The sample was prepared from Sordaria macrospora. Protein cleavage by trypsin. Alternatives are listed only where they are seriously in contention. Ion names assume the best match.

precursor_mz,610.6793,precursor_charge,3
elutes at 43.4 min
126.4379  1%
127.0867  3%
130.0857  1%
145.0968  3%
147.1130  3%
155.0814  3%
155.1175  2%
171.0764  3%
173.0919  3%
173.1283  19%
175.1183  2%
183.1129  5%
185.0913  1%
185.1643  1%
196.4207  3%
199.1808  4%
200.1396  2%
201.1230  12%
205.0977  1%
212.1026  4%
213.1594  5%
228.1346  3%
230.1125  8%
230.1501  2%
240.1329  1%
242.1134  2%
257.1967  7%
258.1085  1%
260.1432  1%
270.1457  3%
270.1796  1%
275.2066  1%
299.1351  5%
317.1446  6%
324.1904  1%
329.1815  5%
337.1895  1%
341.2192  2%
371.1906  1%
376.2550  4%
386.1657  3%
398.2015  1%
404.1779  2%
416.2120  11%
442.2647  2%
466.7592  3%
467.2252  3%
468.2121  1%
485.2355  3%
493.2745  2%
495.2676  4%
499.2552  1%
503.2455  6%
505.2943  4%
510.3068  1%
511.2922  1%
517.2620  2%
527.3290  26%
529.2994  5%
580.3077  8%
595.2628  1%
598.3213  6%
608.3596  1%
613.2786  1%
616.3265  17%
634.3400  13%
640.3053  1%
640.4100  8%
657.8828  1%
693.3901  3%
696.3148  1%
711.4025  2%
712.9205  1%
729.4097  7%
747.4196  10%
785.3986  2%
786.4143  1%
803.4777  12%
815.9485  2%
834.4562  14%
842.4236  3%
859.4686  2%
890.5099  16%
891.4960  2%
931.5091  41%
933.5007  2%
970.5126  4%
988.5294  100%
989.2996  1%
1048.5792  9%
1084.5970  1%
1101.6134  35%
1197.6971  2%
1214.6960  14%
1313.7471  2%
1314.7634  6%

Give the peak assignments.
y1 +K: 147.1130
y2 +K: 275.2066
y3 +T: 376.2550
y4 +E: 505.2943
y5 +E: 634.3400
y6 +I: 747.4196
y7 +S: 834.4562
y8 +P: 931.5091
y9 +G: 988.5294
y10 +I: 1101.6134
y11 +L: 1214.6960
b2 +LS: 201.1230
b5 +STQ: 517.2620
b6 +V: 616.3265
b7 +L: 729.4097
y1-NH3: 130.0857
y2-H2O: 257.1967
y9-H2O: 970.5126
y10-NH3: 1084.5970
b2-H2O: 183.1129
b3-H2O: 270.1457
b4-H2O: 371.1906
b5-H2O: 499.2552
b6-H2O: 598.3213
b7-H2O: 711.4025
a2: 173.1283
int(GP-CO): 127.0867
int(GP): 155.0814
int(PS): 185.0913
int(VL-CO): 185.1643
int(QV-CO): 200.1396
int(VL): 213.1594
int(QV): 228.1346
int(TK): 230.1501
int(GPS): 242.1134
int(STQ-H2O): 299.1351
int(STQ): 317.1446
int(TQV): 329.1815
int(QVL): 341.2192
int(SSTQ): 404.1779
int(STQV): 416.2120
int(TQVL): 442.2647

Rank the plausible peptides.
LSSTQVLIGPSIEETKK (prob. 0.99)
Looks chimeric with: ATGTSYLPAAIR [z=2] - b2 173.0919, y1 175.1183, b3 230.1125, y5 527.3290, y6 640.4100, y7 803.4777, y8 890.5099, y10 1048.5792